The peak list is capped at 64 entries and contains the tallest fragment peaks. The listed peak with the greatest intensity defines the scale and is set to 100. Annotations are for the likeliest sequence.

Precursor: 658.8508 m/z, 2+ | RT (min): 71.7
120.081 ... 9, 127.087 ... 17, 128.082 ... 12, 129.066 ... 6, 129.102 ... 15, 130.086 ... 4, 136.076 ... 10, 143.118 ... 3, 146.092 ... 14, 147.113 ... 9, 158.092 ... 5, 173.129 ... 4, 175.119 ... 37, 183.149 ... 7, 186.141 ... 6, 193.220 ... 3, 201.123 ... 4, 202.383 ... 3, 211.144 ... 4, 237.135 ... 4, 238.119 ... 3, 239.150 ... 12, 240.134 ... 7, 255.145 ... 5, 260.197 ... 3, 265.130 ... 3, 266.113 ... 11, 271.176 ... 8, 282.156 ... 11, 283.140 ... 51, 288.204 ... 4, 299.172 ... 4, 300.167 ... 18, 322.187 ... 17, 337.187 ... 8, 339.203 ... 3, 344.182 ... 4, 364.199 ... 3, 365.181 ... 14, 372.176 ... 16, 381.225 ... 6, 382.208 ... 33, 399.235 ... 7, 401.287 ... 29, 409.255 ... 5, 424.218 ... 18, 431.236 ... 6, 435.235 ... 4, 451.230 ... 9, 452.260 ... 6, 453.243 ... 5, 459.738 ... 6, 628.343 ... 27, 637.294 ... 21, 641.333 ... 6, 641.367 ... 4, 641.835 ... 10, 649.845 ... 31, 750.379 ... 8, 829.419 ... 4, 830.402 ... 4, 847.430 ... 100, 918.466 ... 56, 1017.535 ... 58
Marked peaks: 175.119 -> y1, 322.187 -> y2, 451.230 -> y3, 637.294 -> y5, 750.379 -> y6, 847.430 -> y7, 424.218 -> y7²⁺, 918.466 -> y8, 459.738 -> y8²⁺, 1017.535 -> y9, 300.167 -> b2, 399.235 -> b3, 158.092 -> y1-NH3, 829.419 -> y7-H2O, 830.402 -> y7-NH3, 282.156 -> b2-H2O, 283.140 -> b2-NH3, 381.225 -> b3-H2O, 382.208 -> b3-NH3, 452.260 -> b4-H2O, 453.243 -> b4-NH3, 649.845 -> parent-H2O²⁺, 183.149 -> internal PL-CO, 211.144 -> internal PL, 271.176 -> internal K[+43.0058]V, 339.203 -> internal APLG, 120.081 -> imm. F
Match: QK[+43.0058]VAPLGEEFR
ID confidence: 0.65
Could also be: [+43.0058]-QKVAPLGEEFR (confidence 0.25)
Localization is not certain.
From protein: Apolipoprotein A-I (APOA1, P15497) | Location: 140-150 | Organism: Bos taurus

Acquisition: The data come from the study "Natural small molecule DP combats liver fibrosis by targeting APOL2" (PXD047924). Material from Homo sapiens was analysed. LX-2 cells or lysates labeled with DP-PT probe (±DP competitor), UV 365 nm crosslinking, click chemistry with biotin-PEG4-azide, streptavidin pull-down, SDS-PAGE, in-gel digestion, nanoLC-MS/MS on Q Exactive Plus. Peptides were generated by digestion with trypsin. Fragmentation used: HCD.